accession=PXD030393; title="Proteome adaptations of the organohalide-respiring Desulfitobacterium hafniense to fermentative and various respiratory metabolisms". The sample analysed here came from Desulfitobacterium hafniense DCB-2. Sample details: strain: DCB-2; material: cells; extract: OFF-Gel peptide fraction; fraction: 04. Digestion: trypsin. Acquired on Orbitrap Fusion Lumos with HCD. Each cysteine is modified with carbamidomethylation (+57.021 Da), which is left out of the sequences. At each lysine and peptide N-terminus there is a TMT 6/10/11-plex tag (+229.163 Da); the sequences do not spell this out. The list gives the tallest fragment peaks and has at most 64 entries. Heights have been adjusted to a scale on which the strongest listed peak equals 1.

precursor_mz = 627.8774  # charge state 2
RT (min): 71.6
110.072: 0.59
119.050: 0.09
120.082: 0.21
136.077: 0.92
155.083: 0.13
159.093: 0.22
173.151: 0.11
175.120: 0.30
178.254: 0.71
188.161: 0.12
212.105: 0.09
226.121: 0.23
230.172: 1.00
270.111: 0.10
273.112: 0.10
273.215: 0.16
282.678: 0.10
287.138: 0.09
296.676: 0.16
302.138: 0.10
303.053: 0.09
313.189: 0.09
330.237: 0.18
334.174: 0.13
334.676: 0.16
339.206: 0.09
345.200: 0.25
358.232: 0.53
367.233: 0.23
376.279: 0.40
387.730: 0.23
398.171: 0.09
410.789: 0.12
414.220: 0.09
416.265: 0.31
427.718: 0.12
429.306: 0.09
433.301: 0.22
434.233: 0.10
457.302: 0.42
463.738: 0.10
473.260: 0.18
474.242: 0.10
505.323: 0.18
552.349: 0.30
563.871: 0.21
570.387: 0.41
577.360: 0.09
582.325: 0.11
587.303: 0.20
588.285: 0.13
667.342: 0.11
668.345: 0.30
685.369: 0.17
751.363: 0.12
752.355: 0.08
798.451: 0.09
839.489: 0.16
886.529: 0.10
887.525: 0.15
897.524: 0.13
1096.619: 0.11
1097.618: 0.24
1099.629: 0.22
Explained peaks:
175.12 y1+ +R
416.27 y3+ +QL
685.37 y6+ +PGD
798.45 y7+ +I
897.52 y8+ +V
358.23 b1+ +Q
457.30 b2+ +V
570.39 b3+ +I
839.49 b6+ +PGD
668.35 y6-NH3+
334.68 y6-NH3++
330.24 a1+
429.31 a2+
270.11 internal PGD
398.17 internal PGDQ
230.17 whole tag
Sequence: QVIPGDQLR
ID confidence: 98%
Intensity explained: 33% | Source protein: 3-hydroxyacyl-[acyl-carrier-protein] dehydratase FabZ (fabZ, B8FZ01) | Taxon: Desulfitobacterium hafniense | Stretches of unproven order: P4-D6, Q7-L8